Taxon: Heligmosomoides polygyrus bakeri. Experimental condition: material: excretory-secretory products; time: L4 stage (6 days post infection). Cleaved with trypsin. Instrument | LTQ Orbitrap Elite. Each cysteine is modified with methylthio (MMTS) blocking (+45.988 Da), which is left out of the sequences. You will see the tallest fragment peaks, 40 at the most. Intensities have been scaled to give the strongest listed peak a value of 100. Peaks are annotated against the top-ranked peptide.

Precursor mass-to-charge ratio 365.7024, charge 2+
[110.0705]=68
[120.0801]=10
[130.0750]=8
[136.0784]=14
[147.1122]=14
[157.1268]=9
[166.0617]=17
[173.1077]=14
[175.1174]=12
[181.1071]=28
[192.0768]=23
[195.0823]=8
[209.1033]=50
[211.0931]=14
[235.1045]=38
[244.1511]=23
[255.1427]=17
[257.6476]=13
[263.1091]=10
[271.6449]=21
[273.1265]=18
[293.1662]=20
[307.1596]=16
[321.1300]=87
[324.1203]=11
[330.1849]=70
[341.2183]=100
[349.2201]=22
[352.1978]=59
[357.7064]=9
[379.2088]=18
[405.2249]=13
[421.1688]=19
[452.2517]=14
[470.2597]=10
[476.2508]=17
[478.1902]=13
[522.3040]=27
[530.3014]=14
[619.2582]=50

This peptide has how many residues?
7 amino acid residues.

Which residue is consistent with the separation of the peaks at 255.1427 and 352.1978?
The two peaks differ by 97.0551; this matches proline (P), residue mass 97.0528.

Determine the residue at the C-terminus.
Valine, i.e. V.

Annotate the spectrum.
255.14 [y2], 352.20 [y3], 522.30 [y5], 330.18 [y6 2+], 209.10 [b2], 379.21 [b4], 181.11 [a2], 405.22 [int. HGLP], 110.07 [imm H]

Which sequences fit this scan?
1. AHGLPHV 98%

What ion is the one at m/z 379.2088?
Ion b4 is the peak at m/z 379.2088: the first 4 residues (AHGL), charge 1+.

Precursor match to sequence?
Calculation gives m/z 365.7034, hence an error of -2.7 ppm.

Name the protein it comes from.
GLOBIN domain-containing protein (HPBE_LOCUS26522, A0A183GV03), residues 170 to 176; the same sequence is also encoded elsewhere (other genes: 1).

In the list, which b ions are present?
b2 and b4.